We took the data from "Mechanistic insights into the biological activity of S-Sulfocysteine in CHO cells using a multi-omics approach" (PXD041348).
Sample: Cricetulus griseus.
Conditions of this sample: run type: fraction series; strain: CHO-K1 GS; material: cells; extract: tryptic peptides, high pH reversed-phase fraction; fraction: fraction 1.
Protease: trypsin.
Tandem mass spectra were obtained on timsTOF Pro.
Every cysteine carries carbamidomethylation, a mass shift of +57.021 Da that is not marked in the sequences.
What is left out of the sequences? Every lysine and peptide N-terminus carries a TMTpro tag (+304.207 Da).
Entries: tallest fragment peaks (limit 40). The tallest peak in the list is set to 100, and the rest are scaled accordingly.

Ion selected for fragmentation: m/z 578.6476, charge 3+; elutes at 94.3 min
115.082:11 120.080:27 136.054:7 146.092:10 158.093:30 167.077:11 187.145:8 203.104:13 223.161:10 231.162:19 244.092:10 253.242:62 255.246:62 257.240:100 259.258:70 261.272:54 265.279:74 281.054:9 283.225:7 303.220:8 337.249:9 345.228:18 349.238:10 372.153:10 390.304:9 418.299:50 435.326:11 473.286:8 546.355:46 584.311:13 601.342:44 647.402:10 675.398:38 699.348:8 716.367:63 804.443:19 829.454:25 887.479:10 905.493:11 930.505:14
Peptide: LQEETLDQQLGR (99%)
Modified residues: only the fixed ones; Formula: C67[13C]7H125N19[15N]2O26; Calculated mass: 1732.9280 Da; Precursor error: -4.1 ppm; Matched intensity: 42%; Cleavages seen: 9 of 11; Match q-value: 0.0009; Precursor neutral mass: 1732.921 Da
Matched peaks: 716.37 y6, 418.30 b1, 546.36 b2, 601.34 y5, 675.40 b3, 158.09 y1-NH3, 829.45 y7, 804.44 b4, 345.23 y3, 930.51 y8, 584.31 y5-NH3, 905.49 b5, 244.09 int. DQ, 647.40 a3, 887.48 b5-H2O, 372.15 int. DQQ, 390.30 a1, 473.29 y4, 699.35 y6-NH3